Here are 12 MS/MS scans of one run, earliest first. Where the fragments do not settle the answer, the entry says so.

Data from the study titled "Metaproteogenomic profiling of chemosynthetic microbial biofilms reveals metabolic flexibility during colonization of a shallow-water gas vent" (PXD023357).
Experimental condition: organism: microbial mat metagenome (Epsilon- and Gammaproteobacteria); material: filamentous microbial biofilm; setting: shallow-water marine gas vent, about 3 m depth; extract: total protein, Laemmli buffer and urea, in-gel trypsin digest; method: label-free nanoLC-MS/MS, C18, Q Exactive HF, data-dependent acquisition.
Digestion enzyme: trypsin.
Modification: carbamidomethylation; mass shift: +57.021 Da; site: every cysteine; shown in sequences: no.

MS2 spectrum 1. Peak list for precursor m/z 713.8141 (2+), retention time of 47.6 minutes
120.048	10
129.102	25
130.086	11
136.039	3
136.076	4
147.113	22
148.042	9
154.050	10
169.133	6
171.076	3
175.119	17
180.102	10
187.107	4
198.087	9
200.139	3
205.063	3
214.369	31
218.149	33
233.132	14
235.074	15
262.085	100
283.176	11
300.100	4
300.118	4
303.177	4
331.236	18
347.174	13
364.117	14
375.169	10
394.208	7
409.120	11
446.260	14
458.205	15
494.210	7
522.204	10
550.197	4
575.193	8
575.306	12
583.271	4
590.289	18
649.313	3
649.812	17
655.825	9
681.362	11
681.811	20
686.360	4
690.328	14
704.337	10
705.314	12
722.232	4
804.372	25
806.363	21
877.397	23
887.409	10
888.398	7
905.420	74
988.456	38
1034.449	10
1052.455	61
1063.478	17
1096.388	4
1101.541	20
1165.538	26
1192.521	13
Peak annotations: 147.113 [y1 +K]; 218.149 [y2 +A]; 331.236 [y3 +I]; 446.260 [y4 +D]; 575.306 [y5 +E]; 690.328 [y6 +D]; 804.372 [y7 +N]; 905.420 [y8 +T]; 1052.455 [y9 +M[Oxidation]]; 1165.538 [y10 +I]; 583.271 [y10 2+]; 262.085 [b3 +GGM[Oxidation]]; 375.169 [b4 +I]; 522.204 [b5 +M[Oxidation]]; 1096.388 [b10]; 129.102 [y1-H2O]; 130.086 [y1-NH3]; 200.139 [y2-H2O]; 887.409 [y8-H2O]; 888.398 [y8-NH3]; 988.456 [y9-CH4SO]; 1034.449 [y9-H2O]; 1101.541 [y10-CH4SO]; 198.087 [b3-CH4SO]; 458.205 [b5-CH4SO]; 347.174 [a4]; 494.210 [a5]; 681.811 [parent-CH4SO 2+]; 205.063 [int(GM[Oxidation])]
Top candidate: GGM[Oxidation]IM[Oxidation]TNDEDIAK (prob. 0.99)
Precursor mass error: +1.4 ppm
Precursor neutral mass: 1425.614 Da
Order not shown by the fragments: G1-M3

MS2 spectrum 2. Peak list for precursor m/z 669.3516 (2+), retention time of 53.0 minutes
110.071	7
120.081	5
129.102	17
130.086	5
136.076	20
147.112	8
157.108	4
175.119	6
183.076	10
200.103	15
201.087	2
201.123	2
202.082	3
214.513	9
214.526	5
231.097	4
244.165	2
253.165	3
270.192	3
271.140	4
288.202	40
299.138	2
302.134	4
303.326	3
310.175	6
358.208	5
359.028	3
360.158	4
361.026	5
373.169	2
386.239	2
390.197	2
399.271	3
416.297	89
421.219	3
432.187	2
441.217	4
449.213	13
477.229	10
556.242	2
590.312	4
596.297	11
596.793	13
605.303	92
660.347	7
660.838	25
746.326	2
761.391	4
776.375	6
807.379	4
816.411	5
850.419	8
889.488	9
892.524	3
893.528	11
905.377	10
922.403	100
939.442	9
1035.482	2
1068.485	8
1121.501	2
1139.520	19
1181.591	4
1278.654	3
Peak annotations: 147.112 [y1 +K]; 416.297 [y3 +IR]; 889.488 [y7]; 1181.591 [y9 +YE]; 449.213 [b3 +RYE]; 807.379 [b6 +PFN]; 922.403 [b7 +D]; 1035.482 [b8 +I]; 596.297 [b9 2+ +R]; 129.102 [y1-H2O]; 130.086 [y1-NH3]; 399.271 [y3-NH3]; 432.187 [b3-NH3]; 905.377 [b7-NH3]; 421.219 [a3]; 660.347 [parent-H2O 2+]; 660.838 [parent-NH3 2+]; 270.192 [int(IR)]; 120.081 [F immonium]; 136.076 [Y immonium]
Top candidate: RYEPFNDIRK (prob. 0.99)
Precursor mass error: -0.1 ppm
Precursor neutral mass: 1336.689 Da
Order not shown by the fragments: Y2-E3, P4-N6

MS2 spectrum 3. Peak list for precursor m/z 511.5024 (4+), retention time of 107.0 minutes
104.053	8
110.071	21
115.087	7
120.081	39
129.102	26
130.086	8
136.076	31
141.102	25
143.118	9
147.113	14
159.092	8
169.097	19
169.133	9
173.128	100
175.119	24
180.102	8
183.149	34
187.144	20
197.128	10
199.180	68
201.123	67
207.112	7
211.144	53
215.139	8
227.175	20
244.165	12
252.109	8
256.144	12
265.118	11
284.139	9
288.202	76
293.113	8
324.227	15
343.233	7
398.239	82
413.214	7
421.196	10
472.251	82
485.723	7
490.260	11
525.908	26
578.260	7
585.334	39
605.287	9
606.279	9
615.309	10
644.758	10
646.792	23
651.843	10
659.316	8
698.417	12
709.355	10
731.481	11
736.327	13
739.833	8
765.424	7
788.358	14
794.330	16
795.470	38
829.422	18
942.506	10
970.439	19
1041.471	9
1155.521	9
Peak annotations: 175.119 [y1 +R]; 288.202 [y2 +L]; 490.260 [y4 +SD]; 605.287 [y5 +D]; 736.327 [y6 +M]; 970.439 [y8 +PH]; 485.723 [y8 2+]; 1041.471 [y9 +A]; 1155.521 [y10 +N]; 578.260 [y10 2+]; 646.792 [y11 2+ +H]; 739.833 [y12 2+ +W]; 788.358 [y13 2+ +P]; 525.908 [y13 3+]; 201.123 [b2 +SL]; 472.251 [y4-H2O]; 173.128 [a2]; 141.102 [int(PA-CO)]; 169.097 [int(PA)]; 169.133 [int(VP-CO)]; 197.128 [int(VP)]; 252.109 [int(HN)]; 256.144 [int(PW-CO)]; 284.139 [int(PW)]; 421.196 [int(PWH)]; 606.279 [int(PWHNA)]; 104.053 [M immonium]; 110.071 [H immonium]; 159.092 [W immonium]
Top candidate: SLVPAPWHNAPHMDSDLR (prob. 0.99)
Precursor mass error: +0.6 ppm
Precursor neutral mass: 2041.980 Da
Order not shown by the fragments: S1-L2, V3-A5, P11-H12, S15-D16

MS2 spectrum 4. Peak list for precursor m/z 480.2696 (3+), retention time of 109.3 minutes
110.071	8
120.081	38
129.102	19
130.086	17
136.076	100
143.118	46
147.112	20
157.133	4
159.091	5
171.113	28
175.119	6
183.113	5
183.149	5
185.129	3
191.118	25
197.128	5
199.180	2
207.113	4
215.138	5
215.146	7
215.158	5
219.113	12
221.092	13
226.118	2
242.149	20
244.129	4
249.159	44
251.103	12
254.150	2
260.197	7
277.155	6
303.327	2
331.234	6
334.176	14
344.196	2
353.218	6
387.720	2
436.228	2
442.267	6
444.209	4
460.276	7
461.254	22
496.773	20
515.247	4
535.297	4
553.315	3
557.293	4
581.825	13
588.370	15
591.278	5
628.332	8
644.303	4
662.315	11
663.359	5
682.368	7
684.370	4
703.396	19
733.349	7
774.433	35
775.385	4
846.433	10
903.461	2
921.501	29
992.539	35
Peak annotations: 147.112 [y1 +K]; 260.197 [y2 +L]; 331.234 [y3 +A]; 460.276 [y4 +E]; 588.370 [y5 +K]; 703.396 [y6 +D]; 774.433 [y7 +A]; 387.720 [y7 2+]; 921.501 [y8 +F]; 461.254 [y8 2+]; 992.539 [y9 +A]; 496.773 [y9 2+]; 553.315 [y10 2+ +I]; 581.825 [y11 2+ +G]; 663.359 [y12 2+ +Y]; 277.155 [b2 +IY]; 334.176 [b3 +G]; 129.102 [y1-H2O]; 130.086 [y1-NH3]; 442.267 [y4-H2O]; 249.159 [a2]; 143.118 [int(GI-CO)]; 157.133 [int(IA-CO)]; 171.113 [int(GI)]; 185.129 [int(IA)]; 191.118 [int(AF-CO)]; 219.113 [int(AF)]; 221.092 [int(YG)]; 242.149 [int(GIA)]; 244.129 [int(DK)]; 444.209 [int(ADKE)]; 120.081 [F immonium]; 136.076 [Y immonium]
Top candidate: IYGIAFADKEALK (prob. 0.99)
Precursor mass error: +0.1 ppm
Precursor neutral mass: 1437.787 Da
Order not shown by the fragments: none

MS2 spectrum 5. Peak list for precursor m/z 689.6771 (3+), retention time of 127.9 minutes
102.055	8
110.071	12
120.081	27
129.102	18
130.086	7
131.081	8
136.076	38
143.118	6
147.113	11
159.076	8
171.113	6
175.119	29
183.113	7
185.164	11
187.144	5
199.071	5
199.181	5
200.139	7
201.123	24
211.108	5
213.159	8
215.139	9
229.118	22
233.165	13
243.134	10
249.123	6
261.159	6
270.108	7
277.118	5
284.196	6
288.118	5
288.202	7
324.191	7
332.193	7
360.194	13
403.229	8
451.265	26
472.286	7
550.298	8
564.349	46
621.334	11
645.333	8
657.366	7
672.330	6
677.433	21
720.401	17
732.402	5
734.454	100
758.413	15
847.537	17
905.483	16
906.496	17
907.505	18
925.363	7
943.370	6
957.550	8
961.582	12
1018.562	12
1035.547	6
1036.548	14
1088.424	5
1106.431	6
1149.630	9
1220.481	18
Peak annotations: 175.119 [y1 +R]; 288.202 [y2 +L]; 451.265 [y3 +Y]; 564.349 [y4 +L]; 677.433 [y5 +L]; 734.454 [y6 +G]; 847.537 [y7 +L]; 961.582 [y8 +N]; 159.076 [b2 +AS]; 288.118 [b3 +E]; 943.370 [b10]; 1106.431 [b11 +Y]; 1220.481 [b12 +N]; 270.108 [b3-H2O]; 925.363 [b10-H2O]; 1088.424 [b11-H2O]; 131.081 [a2]; 143.118 [int(LG-CO)]; 171.113 [int(LG)]; 284.196 [int(LGL)]; 102.055 [E immonium]; 110.071 [H immonium]; 136.076 [Y immonium]
Top candidate: ASEAGEHSSSYNLGLLYLR (prob. 0.99)
Precursor mass error: +1.3 ppm
Precursor neutral mass: 2066.009 Da
Order not shown by the fragments: A1-S2, A4-S10

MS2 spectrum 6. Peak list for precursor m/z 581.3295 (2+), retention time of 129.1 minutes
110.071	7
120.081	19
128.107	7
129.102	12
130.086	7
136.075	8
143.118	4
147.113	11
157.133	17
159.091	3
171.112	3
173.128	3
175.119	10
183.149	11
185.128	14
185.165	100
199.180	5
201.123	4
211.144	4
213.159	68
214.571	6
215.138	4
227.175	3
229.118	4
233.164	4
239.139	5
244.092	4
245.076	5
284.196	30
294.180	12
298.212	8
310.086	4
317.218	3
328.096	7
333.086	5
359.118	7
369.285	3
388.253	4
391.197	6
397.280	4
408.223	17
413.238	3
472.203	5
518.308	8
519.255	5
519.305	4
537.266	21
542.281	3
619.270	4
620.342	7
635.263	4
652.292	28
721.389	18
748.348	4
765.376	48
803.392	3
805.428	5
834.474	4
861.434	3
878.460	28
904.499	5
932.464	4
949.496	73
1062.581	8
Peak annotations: 147.113 [y1 +K]; 294.180 [y2 +F]; 408.223 [y3 +N]; 537.266 [y4 +E]; 652.292 [y5 +D]; 765.376 [y6 +L]; 878.460 [y7 +L]; 949.496 [y8 +A]; 1062.581 [y9 +L]; 213.159 [b2 +VL]; 284.196 [b3 +A]; 397.280 [b4 +L]; 129.102 [y1-H2O]; 130.086 [y1-NH3]; 391.197 [y3-NH3]; 519.255 [y4-H2O]; 635.263 [y5-NH3]; 748.348 [y6-NH3]; 861.434 [y7-NH3]; 932.464 [y8-NH3]; 185.165 [a2]; 369.285 [a4]; 157.133 [int(LA-CO)]; 185.128 [int(LA)]; 199.180 [int(LL-CO)]; 201.123 [int(LD-CO)]; 227.175 [int(LL)]; 229.118 [int(LD)]; 244.092 [int(EN)]; 245.076 [int(DE)]; 298.212 [int(LAL)]; 359.118 [int(DEN)]; 413.238 [int(ALLD)]; 472.203 [int(LDEN)]; 120.081 [F immonium]
Top candidate: VLALLDENFK (prob. 0.99)
Precursor mass error: +0.3 ppm
Precursor neutral mass: 1160.644 Da
Order not shown by the fragments: none

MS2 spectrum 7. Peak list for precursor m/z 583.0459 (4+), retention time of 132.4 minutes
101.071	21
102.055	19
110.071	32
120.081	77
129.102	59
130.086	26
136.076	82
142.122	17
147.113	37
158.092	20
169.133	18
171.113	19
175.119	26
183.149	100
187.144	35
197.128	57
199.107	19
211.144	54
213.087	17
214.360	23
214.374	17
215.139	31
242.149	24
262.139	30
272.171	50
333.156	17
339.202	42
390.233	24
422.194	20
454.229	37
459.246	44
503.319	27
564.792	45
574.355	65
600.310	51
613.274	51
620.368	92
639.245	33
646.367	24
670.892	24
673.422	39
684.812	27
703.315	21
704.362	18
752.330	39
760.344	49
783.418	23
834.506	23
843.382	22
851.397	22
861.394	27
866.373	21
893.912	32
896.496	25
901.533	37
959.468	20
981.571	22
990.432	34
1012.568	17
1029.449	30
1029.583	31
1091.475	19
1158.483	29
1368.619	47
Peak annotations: 175.119 [y1 +R]; 459.246 [y3 +HF]; 703.315 [y5 +ED]; 866.373 [y6 +Y]; 1029.449 [y7 +Y]; 1158.483 [y8 +E]; 1368.619 [y10 +PL]; 684.812 [y10 2+]; 215.139 [b2 +IT]; 158.092 [y1-NH3]; 893.912 [y14-NH3 2+]; 197.128 [b2-H2O]; 187.144 [a2]; 339.202 [int(PLQ)]; 646.367 [int(PLQIGH)]; 101.071 [Q immonium]; 102.055 [E immonium]; 110.071 [H immonium]; 120.081 [F immonium]; 136.076 [Y immonium]
Top candidate: ITTPLQIGHPLEYYEDHFR (prob. 0.90)
Precursor mass error: +0.3 ppm
Precursor neutral mass: 2328.154 Da
Order not shown by the fragments: I1-T2, T3-H9, P10-L11, E15-D16, H17-F18

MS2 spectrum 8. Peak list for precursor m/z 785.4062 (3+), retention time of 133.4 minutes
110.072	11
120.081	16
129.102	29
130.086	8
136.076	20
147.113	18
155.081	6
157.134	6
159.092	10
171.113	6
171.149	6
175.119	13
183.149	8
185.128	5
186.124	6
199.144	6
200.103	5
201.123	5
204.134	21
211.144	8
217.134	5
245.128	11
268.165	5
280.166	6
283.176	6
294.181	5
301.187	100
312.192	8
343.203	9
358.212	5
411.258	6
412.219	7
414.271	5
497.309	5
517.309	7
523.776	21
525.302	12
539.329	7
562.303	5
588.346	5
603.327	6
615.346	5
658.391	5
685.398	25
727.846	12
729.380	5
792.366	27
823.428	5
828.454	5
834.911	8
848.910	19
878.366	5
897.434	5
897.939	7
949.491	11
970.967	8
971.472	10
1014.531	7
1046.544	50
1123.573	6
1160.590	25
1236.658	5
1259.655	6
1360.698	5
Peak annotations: 147.113 [y1 +K]; 204.134 [y2 +G]; 301.187 [y3 +P]; 414.271 [y4 +I]; 658.391 [y6 +PF]; 828.454 [b8]; 1014.531 [b9 +W]; 792.366 [b14 2+]; 848.910 [b15 2+ +I]; 897.434 [b16 2+ +P]; 970.967 [b17 2+ +F]; 129.102 [y1-H2O]; 130.086 [y1-NH3]; 186.124 [y2-H2O]; 283.176 [y3-H2O]; 268.165 [int(IPG)]; 358.212 [int(IPF)]; 110.072 [H immonium]; 120.081 [F immonium]; 159.092 [W immonium]; 897.939 [b16 2+ iso1]; 971.472 [b17 2+ iso1]
Top candidate: KSGINSLQWHMGEDIPFIPGK (prob. 0.90)
Precursor mass error: +3.3 ppm
Precursor neutral mass: 2353.197 Da
Order not shown by the fragments: K1-Q8, H10-D14

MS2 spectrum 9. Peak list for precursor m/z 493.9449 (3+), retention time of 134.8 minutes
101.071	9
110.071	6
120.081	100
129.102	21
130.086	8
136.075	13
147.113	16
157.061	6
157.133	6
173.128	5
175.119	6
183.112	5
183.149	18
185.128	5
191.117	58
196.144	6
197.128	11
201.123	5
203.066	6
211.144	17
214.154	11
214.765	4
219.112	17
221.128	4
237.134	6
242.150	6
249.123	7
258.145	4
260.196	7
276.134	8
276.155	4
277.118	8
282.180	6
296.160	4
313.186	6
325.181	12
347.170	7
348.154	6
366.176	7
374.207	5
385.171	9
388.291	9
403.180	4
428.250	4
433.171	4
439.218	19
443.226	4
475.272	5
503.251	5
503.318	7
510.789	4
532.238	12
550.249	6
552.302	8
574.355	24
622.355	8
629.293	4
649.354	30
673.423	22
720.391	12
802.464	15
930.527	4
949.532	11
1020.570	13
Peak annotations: 147.113 [y1 +K]; 260.196 [y2 +L]; 388.291 [y3 +K]; 503.318 [y4 +D]; 574.355 [y5 +A]; 673.423 [y6 +V]; 802.464 [y7 +E]; 949.532 [y8 +F]; 475.272 [y8 2+]; 1020.570 [y9 +A]; 510.789 [y9 2+]; 219.112 [b2 +AF]; 347.170 [b3 +Q]; 129.102 [y1-H2O]; 130.086 [y1-NH3]; 622.355 [y11-H2O 2+]; 443.226 [b4-NH3]; 191.117 [a2]; 157.133 [int(LA-CO)]; 185.128 [int(LA)]; 214.154 [int(QL-CO)]; 242.150 [int(QL)]; 249.123 [int(FE-CO)]; 276.134 [int(FQ)]; 277.118 [int(FE)]; 313.186 [int(QLA)]; 348.154 [int(AFE)]; 428.250 [int(ADKL)]; 101.071 [Q immonium]; 120.081 [F immonium]
Top candidate: AFQLAFEVADKLK (prob. 0.60); or AFQLAFEVADKIK (prob. 0.20); or AFQIAFEVADKLK (prob. 0.20)
Leucine and isoleucine cannot be told apart here.
Precursor neutral mass: 1478.813 Da

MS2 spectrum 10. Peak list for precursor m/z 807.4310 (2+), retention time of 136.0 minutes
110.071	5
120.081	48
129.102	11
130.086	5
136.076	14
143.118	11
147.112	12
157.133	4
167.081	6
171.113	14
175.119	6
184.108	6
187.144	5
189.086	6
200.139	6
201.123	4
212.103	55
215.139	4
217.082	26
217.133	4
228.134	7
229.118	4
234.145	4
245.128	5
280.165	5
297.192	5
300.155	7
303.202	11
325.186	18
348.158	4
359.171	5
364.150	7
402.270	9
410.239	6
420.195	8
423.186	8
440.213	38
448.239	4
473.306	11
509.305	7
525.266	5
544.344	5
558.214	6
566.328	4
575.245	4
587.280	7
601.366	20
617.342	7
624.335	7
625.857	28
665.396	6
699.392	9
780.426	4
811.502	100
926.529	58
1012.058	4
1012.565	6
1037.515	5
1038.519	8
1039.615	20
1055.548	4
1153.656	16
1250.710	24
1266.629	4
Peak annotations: 147.112 [y1 +K]; 303.202 [y3 +GV]; 402.270 [y4 +V]; 473.306 [y5 +A]; 544.344 [y6 +A]; 601.366 [y7 +G]; 811.502 [y9 +PI]; 926.529 [y10 +D]; 1039.615 [y11 +I]; 1153.656 [y12 +N]; 1250.710 [y13 +P]; 625.857 [y13 2+]; 699.392 [y14 2+ +F]; 217.082 [b2 +TD]; 364.150 [b3 +F]; 575.245 [b5 +PN]; 129.102 [y1-H2O]; 130.086 [y1-NH3]; 617.342 [y13-NH3 2+]; 558.214 [b5-NH3]; 189.086 [a2]; 143.118 [int(IG-CO)]; 171.113 [int(IG)]; 184.108 [int(PN-CO)]; 200.139 [int(NI-CO)]; 201.123 [int(ID-CO)]; 212.103 [int(PN)]; 217.133 [int(FP-CO)]; 228.134 [int(NI)]; 229.118 [int(ID)]; 245.128 [int(FP)]; 325.186 [int(PNI)]; 359.171 [int(FPN)]; 410.239 [int(PIGAA)]; 440.213 [int(PNID)]; 509.305 [int(PIGAAV)]; 120.081 [F immonium]
Top candidate: TDFPNIDPIGAAVGVK (prob. 0.99)
Precursor mass error: +0.9 ppm
Precursor neutral mass: 1612.847 Da
Order not shown by the fragments: T1-D2, P8-I9, G14-V15

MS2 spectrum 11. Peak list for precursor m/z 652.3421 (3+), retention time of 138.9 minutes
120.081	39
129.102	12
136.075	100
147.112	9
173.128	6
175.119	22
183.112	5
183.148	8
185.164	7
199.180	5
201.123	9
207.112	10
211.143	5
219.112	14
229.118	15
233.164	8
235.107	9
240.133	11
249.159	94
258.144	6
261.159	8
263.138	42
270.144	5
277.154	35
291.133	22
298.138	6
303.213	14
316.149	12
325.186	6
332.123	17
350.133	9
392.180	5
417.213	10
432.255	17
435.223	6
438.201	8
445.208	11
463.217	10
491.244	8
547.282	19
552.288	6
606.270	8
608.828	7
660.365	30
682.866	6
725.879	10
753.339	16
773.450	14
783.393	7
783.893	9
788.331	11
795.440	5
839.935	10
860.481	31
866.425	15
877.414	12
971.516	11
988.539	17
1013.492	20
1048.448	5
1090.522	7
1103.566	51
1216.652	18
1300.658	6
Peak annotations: 175.119 [y1 +R]; 303.213 [y2 +K]; 432.255 [y3 +E]; 547.282 [y4 +D]; 660.365 [y5 +I]; 773.450 [y6 +I]; 860.481 [y7 +S]; 988.539 [y8 +Q]; 1103.566 [y9 +D]; 552.288 [y9 2+]; 1216.652 [y10 +I]; 608.828 [y10 2+]; 725.879 [y12 2+ +SF]; 783.393 [y13 2+ +D]; 839.935 [y14 2+ +L]; 277.154 [b2 +LY]; 971.516 [y8-NH3]; 249.159 [a2]; 173.128 [int(SI-CO)]; 183.112 [int(SI-H2O)]; 201.123 [int(SI)]; 207.112 [int(SF-CO)]; 229.118 [int(LD)]; 233.164 [int(FI-CO)]; 235.107 [int(SF)]; 240.133 [int(EK-H2O)]; 258.144 [int(EK)]; 261.159 [int(FI)]; 298.138 [int(LDS-H2O)]; 316.149 [int(LDS)]; 332.123 [int(DSF-H2O)]; 350.133 [int(DSF)]; 392.180 [int(YLD)]; 463.217 [int(LDSF)]; 120.081 [F immonium]; 136.075 [Y immonium]; 783.893 [y13 2+ iso1]
Top candidate: LYLDSFIDQSIIDEKR (prob. 0.99)
Precursor mass error: -0.1 ppm
Precursor neutral mass: 1954.004 Da
Order not shown by the fragments: L1-Y2, S5-F6

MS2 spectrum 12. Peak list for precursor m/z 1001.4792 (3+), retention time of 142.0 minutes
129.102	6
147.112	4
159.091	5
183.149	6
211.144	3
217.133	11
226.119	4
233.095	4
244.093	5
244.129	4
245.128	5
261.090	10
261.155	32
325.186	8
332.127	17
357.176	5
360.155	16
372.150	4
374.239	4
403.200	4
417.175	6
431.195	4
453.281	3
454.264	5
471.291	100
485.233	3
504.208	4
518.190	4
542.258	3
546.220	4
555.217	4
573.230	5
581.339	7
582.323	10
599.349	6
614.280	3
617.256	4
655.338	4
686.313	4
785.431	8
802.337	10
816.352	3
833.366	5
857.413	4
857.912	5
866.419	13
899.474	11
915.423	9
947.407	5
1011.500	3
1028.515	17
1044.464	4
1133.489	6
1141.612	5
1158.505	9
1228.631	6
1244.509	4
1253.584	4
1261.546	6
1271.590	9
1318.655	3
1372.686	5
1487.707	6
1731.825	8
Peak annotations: 147.112 [y1 +K]; 261.155 [y2 +N]; 374.239 [y3 +I]; 471.291 [y4 +P]; 599.349 [y5 +Q]; 785.431 [y6 +W]; 899.474 [y7 +N]; 1028.515 [y8 +E]; 1228.631 [y10 +SI]; 1372.686 [y12 +GS]; 1487.707 [y13 +D]; 1731.825 [y15 +PF]; 866.419 [y15 2+]; 261.090 [b2 +ME]; 332.127 [b3 +A]; 431.195 [b4 +V]; 546.220 [b5 +D]; 617.256 [b6 +A]; 802.337 [b8 +GQ]; 915.423 [b9 +I]; 1044.464 [b10 +E]; 1158.505 [b12 +GG]; 1271.590 [b13 +L]; 129.102 [y1-H2O]; 244.129 [y2-NH3]; 453.281 [y4-H2O]; 454.264 [y4-NH3]; 582.323 [y5-NH3]; 857.413 [y15-H2O 2+]; 857.912 [y15-NH3 2+]; 1253.584 [b13-H2O]; 233.095 [a2]; 403.200 [a4]; 183.149 [int(LP-CO)]; 211.144 [int(LP)]; 217.133 [int(PF-CO)]; 226.119 [int(QP)]; 244.093 [int(EN)]; 245.128 [int(PF)]; 325.186 [int(PIN)]; 357.176 [int(IEN)]; 360.155 [int(PFD)]; 372.150 [int(DAGQ)]; 417.175 [int(PFDG)]; 504.208 [int(PFDGS)]; 159.091 [W immonium]
Top candidate: MEAVDAGQIEGGLPFDGSSIENWQPINK (prob. 0.99)
Precursor mass error: +1.0 ppm
Precursor neutral mass: 3001.416 Da
Order not shown by the fragments: M1-E2, G7-Q8, P14-F15, G17-S18, S19-I20